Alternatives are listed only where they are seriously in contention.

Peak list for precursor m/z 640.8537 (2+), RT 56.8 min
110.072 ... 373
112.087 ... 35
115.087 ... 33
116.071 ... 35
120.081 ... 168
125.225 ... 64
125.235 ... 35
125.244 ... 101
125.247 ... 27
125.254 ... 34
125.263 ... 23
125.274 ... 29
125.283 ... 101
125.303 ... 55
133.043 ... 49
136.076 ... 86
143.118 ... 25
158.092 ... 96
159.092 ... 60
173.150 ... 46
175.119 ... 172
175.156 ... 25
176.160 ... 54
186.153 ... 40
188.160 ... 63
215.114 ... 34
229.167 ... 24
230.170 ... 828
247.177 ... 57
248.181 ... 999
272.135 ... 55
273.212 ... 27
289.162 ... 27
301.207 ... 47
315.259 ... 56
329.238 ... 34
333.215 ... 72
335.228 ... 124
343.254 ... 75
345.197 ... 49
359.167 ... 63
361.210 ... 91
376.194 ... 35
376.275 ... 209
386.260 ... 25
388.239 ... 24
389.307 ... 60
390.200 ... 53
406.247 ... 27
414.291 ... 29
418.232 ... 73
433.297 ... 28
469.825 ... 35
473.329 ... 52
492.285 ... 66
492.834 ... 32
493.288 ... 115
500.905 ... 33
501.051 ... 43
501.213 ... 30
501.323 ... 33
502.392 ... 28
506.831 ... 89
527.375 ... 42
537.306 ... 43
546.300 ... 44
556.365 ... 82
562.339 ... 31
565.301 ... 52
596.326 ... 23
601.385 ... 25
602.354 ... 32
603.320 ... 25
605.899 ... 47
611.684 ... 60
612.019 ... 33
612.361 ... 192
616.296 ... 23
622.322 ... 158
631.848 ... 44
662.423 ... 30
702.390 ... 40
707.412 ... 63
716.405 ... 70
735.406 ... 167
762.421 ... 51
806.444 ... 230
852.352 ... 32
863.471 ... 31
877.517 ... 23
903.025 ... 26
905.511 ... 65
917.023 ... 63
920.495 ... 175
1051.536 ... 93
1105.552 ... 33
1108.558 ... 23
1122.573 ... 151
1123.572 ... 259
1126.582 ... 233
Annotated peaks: {"y1 +R": 175.119, "y3 +GG": 289.162, "y4 +S": 376.194, "y6 +AV": 546.300, "y8 +GI": 716.405, "y9 +F": 863.471, "y10 +G": 920.495, "b1 +(tmt)-M": 361.210, "b2 +G": 418.232, "b3 +F": 565.301, "b4 +G": 622.322, "b5 +I": 735.406, "b6 +A": 806.444, "b7 +V": 905.511, "y1-NH3": 158.092, "y2-NH3": 215.114, "y3-NH3": 272.135, "y4-NH3": 359.167, "a1": 333.215, "a3": 537.306, "a5": 707.412, "a7": 877.517, "parent-H2O 2+": 631.848, "imm. R-NH3": 112.087, "imm. F": 120.081, "whole tag": 230.170}
Peptide: (tmt)-MGFGIAVSGGR
ID confidence: 0.99
Other possibilities: none found
PTMs: a TMT 6/10/11-plex tag on the N-terminus
Chemical formula: C53[13C]4H94N15[15N]O15S
Precursor mass error: +1.5 ppm
Share of listed intensity explained: 35%
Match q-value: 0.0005

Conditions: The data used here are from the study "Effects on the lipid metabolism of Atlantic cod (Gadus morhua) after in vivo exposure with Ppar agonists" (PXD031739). The biological source of the sample is Gadus morhua. Experimental condition: material: liver. Digestion: trypsin. Run on Q Exactive, fragmented with HCD.